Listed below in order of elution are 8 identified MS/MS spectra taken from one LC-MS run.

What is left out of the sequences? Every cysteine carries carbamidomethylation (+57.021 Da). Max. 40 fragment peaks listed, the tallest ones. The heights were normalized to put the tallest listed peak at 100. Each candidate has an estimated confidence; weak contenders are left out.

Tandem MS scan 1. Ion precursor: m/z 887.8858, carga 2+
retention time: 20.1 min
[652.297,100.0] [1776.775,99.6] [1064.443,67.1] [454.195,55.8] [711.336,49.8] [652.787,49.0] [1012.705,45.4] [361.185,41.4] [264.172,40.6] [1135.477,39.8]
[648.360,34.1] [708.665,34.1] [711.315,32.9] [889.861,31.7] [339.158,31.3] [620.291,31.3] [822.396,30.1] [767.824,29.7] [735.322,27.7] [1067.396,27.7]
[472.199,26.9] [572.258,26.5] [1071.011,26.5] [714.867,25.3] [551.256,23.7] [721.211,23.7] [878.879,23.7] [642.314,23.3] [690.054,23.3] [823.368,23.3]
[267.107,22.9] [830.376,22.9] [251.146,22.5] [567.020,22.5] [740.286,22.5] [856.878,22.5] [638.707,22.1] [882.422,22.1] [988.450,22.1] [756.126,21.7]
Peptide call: ELGGDPAAM[Oxidation]GAANDQDAR
Probability correct: 90%
Precursor mass error: -1.0 ppm | Matched intensity: 35%
Fragment assignments:
[652.297,100.0](y13++) [1776.775,99.6](?) [1064.443,67.1](y10) [454.195,55.8](b5-H2O) [711.336,49.8](b8) [652.787,49.0](?) [1012.705,45.4](?) [361.185,41.4](y3) [264.172,40.6](?) [1135.477,39.8](y11)
[648.360,34.1](?) [708.665,34.1](?) [711.315,32.9](?) [889.861,31.7](?) [339.158,31.3](?) [620.291,31.3](y13-CH4SO++) [822.396,30.1](?) [767.824,29.7](?) [735.322,27.7](?) [1067.396,27.7](?)
[472.199,26.9](b5) [572.258,26.5](?) [1071.011,26.5](?) [714.867,25.3](?) [551.256,23.7](b6-H2O) [721.211,23.7](?) [878.879,23.7](prec-H2O++) [642.314,23.3](?) [690.054,23.3](?) [823.368,23.3](y17++)
[267.107,22.9](?) [830.376,22.9](?) [251.146,22.5](?) [567.020,22.5](?) [740.286,22.5](?) [856.878,22.5](?) [638.707,22.1](?) [882.422,22.1](?) [988.450,22.1](?) [756.126,21.7](?)

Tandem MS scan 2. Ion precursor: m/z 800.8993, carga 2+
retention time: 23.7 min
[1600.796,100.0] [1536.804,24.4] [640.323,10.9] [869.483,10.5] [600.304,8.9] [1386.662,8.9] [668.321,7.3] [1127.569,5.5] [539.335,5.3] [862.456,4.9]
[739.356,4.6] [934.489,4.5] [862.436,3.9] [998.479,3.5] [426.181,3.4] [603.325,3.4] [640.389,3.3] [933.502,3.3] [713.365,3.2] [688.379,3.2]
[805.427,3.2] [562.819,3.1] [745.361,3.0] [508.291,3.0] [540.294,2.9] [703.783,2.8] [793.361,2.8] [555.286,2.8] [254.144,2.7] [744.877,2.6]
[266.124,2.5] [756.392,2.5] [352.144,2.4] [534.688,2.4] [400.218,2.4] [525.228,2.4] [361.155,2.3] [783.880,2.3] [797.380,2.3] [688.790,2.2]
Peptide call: ITGMAGHAGTTPM[Oxidation]ALR
Probability correct: 90%
Precursor mass error: -1.3 ppm | Matched intensity: 62%
Fragment assignments:
[1600.796,100.0](prec) [1536.804,24.4](?) [640.323,10.9](a7) [869.483,10.5](y9-CH4SO) [600.304,8.9](?) [1386.662,8.9](y14) [668.321,7.3](b7) [1127.569,5.5](y11) [539.335,5.3](y5-CH4SO) [862.456,4.9](?)
[739.356,4.6](b8) [934.489,4.5](?) [862.436,3.9](y8) [998.479,3.5](b11) [426.181,3.4](?) [603.325,3.4](y5) [640.389,3.3](?) [933.502,3.3](?) [713.365,3.2](?) [688.379,3.2](?)
[805.427,3.2](y7) [562.819,3.1](?) [745.361,3.0](?) [508.291,3.0](?) [540.294,2.9](?) [703.783,2.8](?) [793.361,2.8](?) [555.286,2.8](y11-H2O++) [254.144,2.7](?) [744.877,2.6](?)
[266.124,2.5](?) [756.392,2.5](?) [352.144,2.4](?) [534.688,2.4](?) [400.218,2.4](?) [525.228,2.4](?) [361.155,2.3](?) [783.880,2.3](?) [797.380,2.3](?) [688.790,2.2](?)

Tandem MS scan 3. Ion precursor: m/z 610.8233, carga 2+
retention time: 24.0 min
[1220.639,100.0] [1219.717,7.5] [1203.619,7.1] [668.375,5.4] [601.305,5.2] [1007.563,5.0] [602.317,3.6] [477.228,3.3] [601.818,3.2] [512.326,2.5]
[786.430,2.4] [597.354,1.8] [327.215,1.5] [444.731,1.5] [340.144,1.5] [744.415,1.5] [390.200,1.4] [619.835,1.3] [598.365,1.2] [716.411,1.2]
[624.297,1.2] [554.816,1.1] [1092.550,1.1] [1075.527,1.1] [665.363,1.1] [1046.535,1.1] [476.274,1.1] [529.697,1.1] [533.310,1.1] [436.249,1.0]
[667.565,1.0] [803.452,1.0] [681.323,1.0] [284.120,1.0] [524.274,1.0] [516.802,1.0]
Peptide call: RGLNVGFSGGEK
Probability correct: 90%
Precursor mass error: +0.9 ppm | Matched intensity: 69%
Fragment assignments:
[1220.639,100.0](prec) [1219.717,7.5](?) [1203.619,7.1](?) [668.375,5.4](?) [601.305,5.2](?) [1007.563,5.0](?) [602.317,3.6](prec-NH3++) [477.228,3.3](y5) [601.818,3.2](prec-H2O++) [512.326,2.5](?)
[786.430,2.4](?) [597.354,1.8](b6) [327.215,1.5](b3) [444.731,1.5](b9++) [340.144,1.5](?) [744.415,1.5](b7) [390.200,1.4](y4) [619.835,1.3](?) [598.365,1.2](?) [716.411,1.2](?)
[624.297,1.2](y6) [554.816,1.1](?) [1092.550,1.1](?) [1075.527,1.1](?) [665.363,1.1](?) [1046.535,1.1](y11-H2O) [476.274,1.1](?) [529.697,1.1](?) [533.310,1.1](?) [436.249,1.0](?)
[667.565,1.0](?) [803.452,1.0](?) [681.323,1.0](y7) [284.120,1.0](?) [524.274,1.0](?) [516.802,1.0](?)

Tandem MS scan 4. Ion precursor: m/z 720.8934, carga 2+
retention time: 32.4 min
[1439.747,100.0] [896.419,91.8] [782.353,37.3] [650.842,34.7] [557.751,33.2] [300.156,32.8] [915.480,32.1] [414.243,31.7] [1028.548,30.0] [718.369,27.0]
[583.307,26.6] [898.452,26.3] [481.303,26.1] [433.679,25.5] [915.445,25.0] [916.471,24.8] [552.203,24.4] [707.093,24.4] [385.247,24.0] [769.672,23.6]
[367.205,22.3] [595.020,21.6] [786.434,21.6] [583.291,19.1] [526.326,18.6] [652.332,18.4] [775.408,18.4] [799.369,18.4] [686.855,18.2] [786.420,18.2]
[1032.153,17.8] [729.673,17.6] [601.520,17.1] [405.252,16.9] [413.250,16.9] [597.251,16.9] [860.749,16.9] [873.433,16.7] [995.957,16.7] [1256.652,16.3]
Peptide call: LADLLEQQQQVR
Probability correct: 90%
Precursor mass error: -0.7 ppm | Matched intensity: 16%
Fragment assignments:
[1439.747,100.0](?) [896.419,91.8](?) [782.353,37.3](?) [650.842,34.7](?) [557.751,33.2](?) [300.156,32.8](b3) [915.480,32.1](y7) [414.243,31.7](?) [1028.548,30.0](y8) [718.369,27.0](?)
[583.307,26.6](?) [898.452,26.3](y7-NH3) [481.303,26.1](?) [433.679,25.5](?) [915.445,25.0](?) [916.471,24.8](?) [552.203,24.4](?) [707.093,24.4](?) [385.247,24.0](?) [769.672,23.6](?)
[367.205,22.3](?) [595.020,21.6](?) [786.434,21.6](?) [583.291,19.1](?) [526.326,18.6](b5) [652.332,18.4](?) [775.408,18.4](?) [799.369,18.4](?) [686.855,18.2](?) [786.420,18.2](y6)
[1032.153,17.8](?) [729.673,17.6](?) [601.520,17.1](?) [405.252,16.9](?) [413.250,16.9](?) [597.251,16.9](?) [860.749,16.9](?) [873.433,16.7](?) [995.957,16.7](?) [1256.652,16.3](y10)

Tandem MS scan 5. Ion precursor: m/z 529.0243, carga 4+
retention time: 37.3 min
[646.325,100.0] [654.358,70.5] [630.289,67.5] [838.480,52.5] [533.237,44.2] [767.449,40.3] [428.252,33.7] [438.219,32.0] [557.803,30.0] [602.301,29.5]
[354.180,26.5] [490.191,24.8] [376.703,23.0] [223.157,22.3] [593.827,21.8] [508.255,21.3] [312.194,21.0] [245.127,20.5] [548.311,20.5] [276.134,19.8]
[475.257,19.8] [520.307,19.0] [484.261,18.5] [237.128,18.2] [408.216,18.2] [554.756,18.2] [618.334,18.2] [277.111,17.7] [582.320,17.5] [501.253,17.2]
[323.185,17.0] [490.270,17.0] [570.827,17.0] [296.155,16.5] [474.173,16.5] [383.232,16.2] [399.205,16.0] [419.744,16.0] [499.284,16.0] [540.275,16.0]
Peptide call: AM[Oxidation]KGELPANAFEALDAHIAK
Probability correct: 90%
Precursor mass error: +0.3 ppm | Matched intensity: 50%
Fragment assignments:
[646.325,100.0](b6) [654.358,70.5](y6) [630.289,67.5](PANAFE internal) [838.480,52.5](y8) [533.237,44.2](b5) [767.449,40.3](y7) [428.252,33.7](KGEL internal) [438.219,32.0](?) [557.803,30.0](y10++) [602.301,29.5](?)
[354.180,26.5](PANA internal) [490.191,24.8](?) [376.703,23.0](?) [223.157,22.3](?) [593.827,21.8](?) [508.255,21.3](?) [312.194,21.0](?) [245.127,20.5](?) [548.311,20.5](?) [276.134,19.8](?)
[475.257,19.8](y9-H2O++) [520.307,19.0](?) [484.261,18.5](y9++) [237.128,18.2](?) [408.216,18.2](?) [554.756,18.2](?) [618.334,18.2](a6) [277.111,17.7](?) [582.320,17.5](?) [501.253,17.2](?)
[323.185,17.0](?) [490.270,17.0](?) [570.827,17.0](?) [296.155,16.5](?) [474.173,16.5](?) [383.232,16.2](?) [399.205,16.0](?) [419.744,16.0](y8++) [499.284,16.0](?) [540.275,16.0](?)

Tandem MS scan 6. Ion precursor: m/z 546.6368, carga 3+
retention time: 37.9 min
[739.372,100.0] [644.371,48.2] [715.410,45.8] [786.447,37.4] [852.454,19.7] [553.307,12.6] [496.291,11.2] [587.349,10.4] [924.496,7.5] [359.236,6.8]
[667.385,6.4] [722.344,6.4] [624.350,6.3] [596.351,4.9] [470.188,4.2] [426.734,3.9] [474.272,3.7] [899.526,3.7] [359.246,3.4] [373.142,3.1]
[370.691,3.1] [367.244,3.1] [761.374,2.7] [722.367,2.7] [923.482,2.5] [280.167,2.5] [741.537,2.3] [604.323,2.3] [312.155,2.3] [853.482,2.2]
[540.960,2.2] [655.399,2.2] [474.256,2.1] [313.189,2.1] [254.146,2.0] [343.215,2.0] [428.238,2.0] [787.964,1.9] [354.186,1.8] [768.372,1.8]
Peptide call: RLPEGADIAAGIDALR
Probability correct: 99%
Precursor mass error: -0.7 ppm | Matched intensity: 86%
Fragment assignments:
[739.372,100.0](b7) [644.371,48.2](y6) [715.410,45.8](y7) [786.447,37.4](y8) [852.454,19.7](b8) [553.307,12.6](b5) [496.291,11.2](b4) [587.349,10.4](y5) [924.496,7.5](?) [359.236,6.8](y3)
[667.385,6.4](?) [722.344,6.4](b7-NH3) [624.350,6.3](b6) [596.351,4.9](a6) [470.188,4.2](PEGAD internal) [426.734,3.9](b8++) [474.272,3.7](y4) [899.526,3.7](y9) [359.246,3.4](?) [373.142,3.1](?)
[370.691,3.1](?) [367.244,3.1](b3) [761.374,2.7](?) [722.367,2.7](?) [923.482,2.5](b9) [280.167,2.5](?) [741.537,2.3](?) [604.323,2.3](?) [312.155,2.3](?) [853.482,2.2](?)
[540.960,2.2](prec-NH3+++) [655.399,2.2](?) [474.256,2.1](?) [313.189,2.1](IAAG internal) [254.146,2.0](?) [343.215,2.0](?) [428.238,2.0](?) [787.964,1.9](?) [354.186,1.8](?) [768.372,1.8](?)

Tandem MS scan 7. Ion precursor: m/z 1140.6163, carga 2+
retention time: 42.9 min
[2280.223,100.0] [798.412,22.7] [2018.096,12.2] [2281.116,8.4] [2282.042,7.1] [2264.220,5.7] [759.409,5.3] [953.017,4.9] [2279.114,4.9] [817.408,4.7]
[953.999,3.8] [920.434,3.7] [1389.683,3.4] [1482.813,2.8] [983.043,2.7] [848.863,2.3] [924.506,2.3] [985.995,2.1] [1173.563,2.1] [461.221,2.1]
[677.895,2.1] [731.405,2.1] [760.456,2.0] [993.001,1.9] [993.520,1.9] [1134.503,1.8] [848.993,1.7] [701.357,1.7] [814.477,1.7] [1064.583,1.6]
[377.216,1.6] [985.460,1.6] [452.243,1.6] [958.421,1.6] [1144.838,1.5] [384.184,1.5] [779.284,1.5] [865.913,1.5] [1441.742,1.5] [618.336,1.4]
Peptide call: YVIGPTGAPLTLADLPPAETQR
Probability correct: 90%
Precursor mass error: +0.8 ppm | Matched intensity: 65%
Fragment assignments:
[2280.223,100.0](prec) [798.412,22.7](y7) [2018.096,12.2](y20) [2281.116,8.4](?) [2282.042,7.1](?) [2264.220,5.7](?) [759.409,5.3](b8) [953.017,4.9](y19++) [2279.114,4.9](?) [817.408,4.7](?)
[953.999,3.8](?) [920.434,3.7](?) [1389.683,3.4](?) [1482.813,2.8](b15) [983.043,2.7](?) [848.863,2.3](?) [924.506,2.3](y18++) [985.995,2.1](?) [1173.563,2.1](?) [461.221,2.1](?)
[677.895,2.1](?) [731.405,2.1](a8) [760.456,2.0](?) [993.001,1.9](?) [993.520,1.9](?) [1134.503,1.8](?) [848.993,1.7](?) [701.357,1.7](y6) [814.477,1.7](?) [1064.583,1.6](?)
[377.216,1.6](?) [985.460,1.6](?) [452.243,1.6](?) [958.421,1.6](?) [1144.838,1.5](?) [384.184,1.5](?) [779.284,1.5](?) [865.913,1.5](?) [1441.742,1.5](?) [618.336,1.4](?)

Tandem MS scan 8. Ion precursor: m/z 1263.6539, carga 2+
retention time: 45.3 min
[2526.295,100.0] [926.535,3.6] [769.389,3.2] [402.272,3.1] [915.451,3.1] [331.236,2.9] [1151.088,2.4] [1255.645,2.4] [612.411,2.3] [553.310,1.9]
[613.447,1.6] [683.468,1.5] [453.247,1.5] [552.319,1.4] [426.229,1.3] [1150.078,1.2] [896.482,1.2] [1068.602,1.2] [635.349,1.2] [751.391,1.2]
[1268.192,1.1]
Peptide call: VQGPAVTDFMDTPVAAADGAPLALAK
Probability correct: 90%
Precursor mass error: +3.8 ppm | Matched intensity: 87%
Fragment assignments:
[2526.295,100.0](prec) [926.535,3.6](y10) [769.389,3.2](?) [402.272,3.1](y4) [915.451,3.1](b9) [331.236,2.9](y3) [1151.088,2.4](?) [1255.645,2.4](?) [612.411,2.3](y6) [553.310,1.9](?)
[613.447,1.6](?) [683.468,1.5](?) [453.247,1.5](b5) [552.319,1.4](b6) [426.229,1.3](?) [1150.078,1.2](y24++) [896.482,1.2](?) [1068.602,1.2](y12) [635.349,1.2](b7-H2O) [751.391,1.2](?)
[1268.192,1.1](?)

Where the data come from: Material from Caulobacter vibrioides NA1000 was analysed. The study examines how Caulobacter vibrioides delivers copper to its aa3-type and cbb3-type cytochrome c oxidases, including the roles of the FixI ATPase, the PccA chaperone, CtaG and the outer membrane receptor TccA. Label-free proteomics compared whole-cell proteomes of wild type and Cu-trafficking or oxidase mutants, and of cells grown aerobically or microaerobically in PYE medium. Sample details: strain: NA1000; material: whole cells. The proteins had been digested by trypsin. Source instrument: timsTOF Pro.